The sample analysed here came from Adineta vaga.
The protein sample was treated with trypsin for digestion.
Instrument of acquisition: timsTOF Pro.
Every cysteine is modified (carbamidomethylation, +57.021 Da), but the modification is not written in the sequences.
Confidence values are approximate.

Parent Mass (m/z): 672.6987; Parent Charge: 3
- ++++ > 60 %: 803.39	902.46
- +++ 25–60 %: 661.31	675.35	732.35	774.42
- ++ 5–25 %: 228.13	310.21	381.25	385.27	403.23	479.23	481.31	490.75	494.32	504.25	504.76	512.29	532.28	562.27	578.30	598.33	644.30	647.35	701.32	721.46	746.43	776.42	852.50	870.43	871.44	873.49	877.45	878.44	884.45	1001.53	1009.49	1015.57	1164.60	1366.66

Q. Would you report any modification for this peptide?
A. No reportable modification.

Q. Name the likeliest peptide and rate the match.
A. GAVLPVLAMYVVAAEEQGAK [secure, 99%]

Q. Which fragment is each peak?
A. 228.13 = b(3)+ | 381.25 = AVLP internal | 403.23 = y(4)+ | 479.23 = LAMY internal | 512.29 = PVLAM internal | 532.28 = y(5)+ | 644.30 = y(6)-NH3+ | 661.31 = y(6)+ | 675.35 = PVLAMY internal | 721.46 = b(8)+ | 732.35 = y(7)+ | 803.39 = y(8)+ | 852.50 = b(9)+ | 884.45 = y(9)-H2O+ | 902.46 = y(9)+ | 1001.53 = y(10)+ | 1015.57 = b(10)+ | 1164.60 = y(11)+ | 1366.66 = y(13)+